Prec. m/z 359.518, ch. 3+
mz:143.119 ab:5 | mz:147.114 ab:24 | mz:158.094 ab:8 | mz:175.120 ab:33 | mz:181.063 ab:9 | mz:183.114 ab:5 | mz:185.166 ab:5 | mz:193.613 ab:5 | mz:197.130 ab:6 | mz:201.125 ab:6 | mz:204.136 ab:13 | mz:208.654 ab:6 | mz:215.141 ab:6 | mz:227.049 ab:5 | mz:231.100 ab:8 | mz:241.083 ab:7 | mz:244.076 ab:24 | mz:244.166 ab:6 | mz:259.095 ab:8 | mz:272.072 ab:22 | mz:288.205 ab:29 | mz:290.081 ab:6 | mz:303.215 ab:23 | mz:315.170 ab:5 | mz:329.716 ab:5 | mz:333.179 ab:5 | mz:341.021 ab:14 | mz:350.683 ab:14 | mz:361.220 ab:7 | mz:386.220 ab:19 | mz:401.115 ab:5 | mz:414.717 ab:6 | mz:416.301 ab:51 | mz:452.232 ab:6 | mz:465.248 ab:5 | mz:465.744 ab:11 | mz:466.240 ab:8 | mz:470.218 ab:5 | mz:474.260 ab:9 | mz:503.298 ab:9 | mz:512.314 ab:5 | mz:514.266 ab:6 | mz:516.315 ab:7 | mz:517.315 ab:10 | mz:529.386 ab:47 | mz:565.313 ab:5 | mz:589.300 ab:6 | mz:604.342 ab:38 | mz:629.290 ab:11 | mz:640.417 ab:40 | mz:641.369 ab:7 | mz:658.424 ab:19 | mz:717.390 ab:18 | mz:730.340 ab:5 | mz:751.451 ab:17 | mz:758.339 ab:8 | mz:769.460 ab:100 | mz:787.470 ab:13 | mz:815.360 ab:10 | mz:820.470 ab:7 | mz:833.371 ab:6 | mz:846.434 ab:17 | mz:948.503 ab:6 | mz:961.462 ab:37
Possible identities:
  EC(+57.02)EEIIRK, 99%
Mods: carbamidomethylation on C2; Calculated mass: 1075.5332 Da; Cleavages seen: 7 of 7; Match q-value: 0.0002; Taxon: Homo sapiens; Order not fixed by the main ion series: none
Peaks accounted for: 147.114 y1, 208.654 y3++, 231.100 int(EE-CO), 241.083 int(EE-H2O), 259.095 int(EE), 272.072 b2-H2O, 290.081 b2, 303.215 y2, 329.716 y5++, 401.115 b3-H2O, 416.301 y3, 465.248 y7-H2O++, 465.744 y7-NH3++, 474.260 y7++, 529.386 y4, 640.417 y5-H2O, 658.424 y5, 769.460 y6-H2O, 787.470 y6
Probable co-eluting peptide: LDELRDEGK, 3+, precursor 358.85. Ions: 204.136 y2, 333.179 y3, 717.390 y6, 846.434 y7, 961.462 y8

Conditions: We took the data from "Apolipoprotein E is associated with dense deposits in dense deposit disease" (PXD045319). The sample was obtained from Homo sapiens. The enzyme used for digestion was trypsin.